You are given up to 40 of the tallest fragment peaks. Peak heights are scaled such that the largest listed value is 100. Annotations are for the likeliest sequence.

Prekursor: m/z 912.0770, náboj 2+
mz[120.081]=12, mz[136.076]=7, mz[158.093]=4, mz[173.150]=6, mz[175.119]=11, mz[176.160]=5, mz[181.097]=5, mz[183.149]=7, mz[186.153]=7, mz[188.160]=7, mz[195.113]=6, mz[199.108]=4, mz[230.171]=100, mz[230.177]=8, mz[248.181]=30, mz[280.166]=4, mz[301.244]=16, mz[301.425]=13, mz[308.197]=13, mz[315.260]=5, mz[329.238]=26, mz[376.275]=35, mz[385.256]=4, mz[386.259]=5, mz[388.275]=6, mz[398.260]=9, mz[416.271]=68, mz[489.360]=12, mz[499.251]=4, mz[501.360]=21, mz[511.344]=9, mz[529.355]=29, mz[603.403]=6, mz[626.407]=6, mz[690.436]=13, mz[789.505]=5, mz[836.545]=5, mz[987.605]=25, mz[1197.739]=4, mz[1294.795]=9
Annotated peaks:
m/z 376.275: y1 +K[+229.1629]
m/z 489.360: y2 +I
m/z 603.403: y3 +N
m/z 690.436: y4 +S
m/z 789.505: y5 +V
m/z 987.605: y7 +PT
m/z 1197.739: y9 +PI
m/z 1294.795: y10 +P
m/z 329.238: b1 +[+229.1629]-V
m/z 416.271: b2 +S
m/z 529.355: b3 +L
m/z 626.407: b4 +P
m/z 836.545: b6 +PI
m/z 398.260: b2-H2O
m/z 511.344: b3-H2O
m/z 301.244: a1
m/z 388.275: a2
m/z 501.360: a3
m/z 181.097: internal PT-H2O
m/z 195.113: internal PP
m/z 199.108: internal PT
m/z 308.197: internal LPP
m/z 499.251: internal PTVSN
m/z 230.171: cleaved tag
Candidate: [+229.1629]-VSLPPIPTVSNIK[+229.1629] (0.99)
PTMs: a TMT 6/10/11-plex tag on the N-terminus and a TMT 6/10/11-plex tag on K13 | Molecular formula: C79[13C]8H149N17[15N]2O22 | Calculated mass: 1822.1334 Da | Explained intensity: 77% | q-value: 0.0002 | From protein: Ubiquitin-associated protein 1 (Ubap1, Q8BH48) | Residues whose order the peaks leave open: P5-I6, P7-T8

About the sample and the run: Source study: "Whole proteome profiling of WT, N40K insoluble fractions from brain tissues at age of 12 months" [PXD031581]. Sample origin: Mus musculus. Experimental condition: run type: fraction series; material: hippocampus; time: 12 months of age; extract: RIPA-insoluble fraction (8 M urea, 2% SDS); tmt mix: wild type and N40K transgenic; fraction: 33. Peptides were produced with trypsin as the protease. Mass spectrometer: Q Exactive HF. Fragmentation method: HCD.